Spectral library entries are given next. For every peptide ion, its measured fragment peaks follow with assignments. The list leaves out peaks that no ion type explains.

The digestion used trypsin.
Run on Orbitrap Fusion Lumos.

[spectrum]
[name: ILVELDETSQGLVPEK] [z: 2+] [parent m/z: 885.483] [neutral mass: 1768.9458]
Ion m/z | Abund | Ion
---: | ---: | ---:
129.102 | 5 | y1-H2O+
130.086 | 5 | y1-NH3+
147.113 | 12 | y1+
185.164 | 6 | int LV-CO
197.127 | 3 | int VP
199.107 | 7 | int PE-CO
199.180 | 47 | a2+
201.122 | 10 | int VE-CO
213.159 | 5 | int LV
215.139 | 3 | int EL-CO
227.102 | 16 | int PE
227.175 | 59 | b2+
229.118 | 19 | int VE
243.132 | 3 | int EL
245.076 | 3 | int DE
258.144 | 6 | y2-H2O+
276.154 | 7 | y2+
326.243 | 10 | b3+
340.150 | 3 | int ELD-H2O
342.202 | 14 | int LVE
355.196 | 4 | y3-H2O+
358.161 | 4 | int ELD
373.207 | 100 | y3+
386.201 | 2 | int SQGL
427.289 | 3 | a4+
455.282 | 10 | b4+
457.225 | 3 | int VELD
472.275 | 18 | y4+
642.380 | 8 | y6+
857.464 | 6 | y8+
913.499 | 2 | b8+
958.518 | 7 | y9+
1087.555 | 7 | y10+
1184.570 | 7 | y11-H2O+
1202.599 | 10 | y11+
1315.665 | 10 | y12+
1543.761 | 3 | y14+
Assignment confidence: 0.99

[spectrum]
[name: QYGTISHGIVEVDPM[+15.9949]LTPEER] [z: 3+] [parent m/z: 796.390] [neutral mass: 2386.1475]
Ion m/z | Abund | Ion
---: | ---: | ---:
110.071 | 5 | imm H
136.076 | 3 | imm Y
175.119 | 10 | y1+
201.123 | 3 | int IS
229.118 | 6 | int VE
245.095 | 22 | int PM[+15.9949]
264.134 | 14 | a2+
282.119 | 4 | int SHG
304.162 | 18 | y2+
358.180 | 6 | int PM[+15.9949]L
385.184 | 4 | b7-H2O++
433.170 | 5 | b4-NH3+
513.228 | 7 | y4-NH3+
530.256 | 50 | y4+
545.267 | 4 | b5-H2O+
631.303 | 40 | y5+
744.386 | 46 | y6+
770.350 | 7 | b7-NH3+
826.382 | 34 | b8-H2O+
844.395 | 4 | b8+
891.422 | 14 | y7+
924.476 | 93 | y8-CH4SO+
939.470 | 4 | b9-H2O+
940.452 | 26 | b9-NH3+
957.474 | 6 | b9+
970.463 | 7 | y8-H2O+
988.474 | 100 | y8+
1038.533 | 11 | b10-H2O+
1039.514 | 27 | b10-NH3+
1103.494 | 7 | y9+
1138.567 | 5 | y10-CH4SO+
1167.576 | 15 | b11-H2O+
1168.564 | 22 | b11-NH3+
1185.586 | 5 | b11+
1267.633 | 7 | b12-NH3+
1331.606 | 3 | y11+
1366.673 | 3 | y12-CH4SO+
1381.682 | 9 | b13-H2O+
1382.658 | 31 | b13-NH3+
1399.682 | 6 | b13+
Assignment confidence: 0.99